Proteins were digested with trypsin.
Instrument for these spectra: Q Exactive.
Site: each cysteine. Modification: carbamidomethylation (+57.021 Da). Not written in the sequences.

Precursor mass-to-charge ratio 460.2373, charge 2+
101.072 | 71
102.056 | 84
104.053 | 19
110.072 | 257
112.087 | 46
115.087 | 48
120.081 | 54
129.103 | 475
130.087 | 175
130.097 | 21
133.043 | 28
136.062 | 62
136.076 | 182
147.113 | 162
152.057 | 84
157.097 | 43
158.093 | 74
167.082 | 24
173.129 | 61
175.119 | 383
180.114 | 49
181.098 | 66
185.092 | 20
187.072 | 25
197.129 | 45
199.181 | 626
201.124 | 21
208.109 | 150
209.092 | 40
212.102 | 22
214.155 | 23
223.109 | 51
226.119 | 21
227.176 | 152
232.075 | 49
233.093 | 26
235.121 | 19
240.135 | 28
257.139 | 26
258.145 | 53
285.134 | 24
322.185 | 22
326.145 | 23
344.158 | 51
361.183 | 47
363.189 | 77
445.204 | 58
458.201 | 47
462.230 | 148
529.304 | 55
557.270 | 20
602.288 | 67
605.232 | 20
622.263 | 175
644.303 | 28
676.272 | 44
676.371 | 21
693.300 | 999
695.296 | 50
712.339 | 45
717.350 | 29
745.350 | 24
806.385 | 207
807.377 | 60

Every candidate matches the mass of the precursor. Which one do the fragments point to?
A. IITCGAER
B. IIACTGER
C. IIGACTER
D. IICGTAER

Best fit: B
Matched b and y ions stand at 5 for A, 8 for B, 5 for C and 5 for D.

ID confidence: 0.99
Peak identities: [(102.056, "imm E"), (112.087, "imm R-17"), (133.043, "imm C(cam)"), (158.093, "y1-17"), (175.119, "y1"), (187.072, "internal GE"), (199.181, "a2"), (223.109, "y4-17^2"), (227.176, "b2"), (232.075, "internal AC"), (344.158, "y3-17"), (361.183, "y3"), (445.204, "y4-17"), (462.230, "y4"), (605.232, "y5-17"), (622.263, "y5"), (676.272, "y6-17"), (693.300, "y6"), (745.350, "b7"), (806.385, "y7")]